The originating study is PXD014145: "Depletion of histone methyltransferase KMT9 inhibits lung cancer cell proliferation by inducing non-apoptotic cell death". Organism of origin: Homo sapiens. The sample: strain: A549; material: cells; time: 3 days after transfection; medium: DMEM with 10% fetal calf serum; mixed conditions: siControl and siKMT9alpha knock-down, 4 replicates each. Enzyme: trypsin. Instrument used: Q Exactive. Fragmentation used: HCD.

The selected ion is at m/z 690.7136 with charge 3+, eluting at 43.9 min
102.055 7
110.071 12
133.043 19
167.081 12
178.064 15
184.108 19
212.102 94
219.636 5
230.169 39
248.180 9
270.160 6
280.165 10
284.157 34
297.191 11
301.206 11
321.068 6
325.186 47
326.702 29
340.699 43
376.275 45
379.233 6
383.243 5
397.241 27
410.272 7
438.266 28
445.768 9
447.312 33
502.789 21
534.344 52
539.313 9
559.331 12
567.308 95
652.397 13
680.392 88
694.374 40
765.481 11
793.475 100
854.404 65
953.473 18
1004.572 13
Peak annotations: 793.475 b5, 567.308 b3, 212.102 internal PN, 680.392 b4, 854.404 y5, 534.344 y3, 325.186 internal LPN, 376.275 y1, 340.699 b4++, 694.374 y4, 230.169 intact tag, 284.157 b3++, 447.312 y2, 438.266 b2, 397.241 b5++, 502.789 b7++, 133.043 imm. C(cam), 184.108 internal PN-CO, 953.473 y6, 652.397 a4, 1004.572 b7, 110.071 imm. H, 559.331 b8++, 765.481 a5, 301.206 b1, 539.313 a3, 445.768 b6++, 102.055 imm. E, 410.272 a2, 321.068 internal C[+57.0215]C[+57.0215], 219.636 b2++
Candidate: [+229.1629]-AHEILPNLVC[+57.0215]C[+57.0215]SAK[+229.1629]
Conf.: 99%
Modified residues: a TMT 6/10/11-plex tag on the N-terminus, carbamidomethylation on C10, carbamidomethylation on C11 and a TMT 6/10/11-plex tag on K14; Theoretical neutral mass: 2069.1167 Da; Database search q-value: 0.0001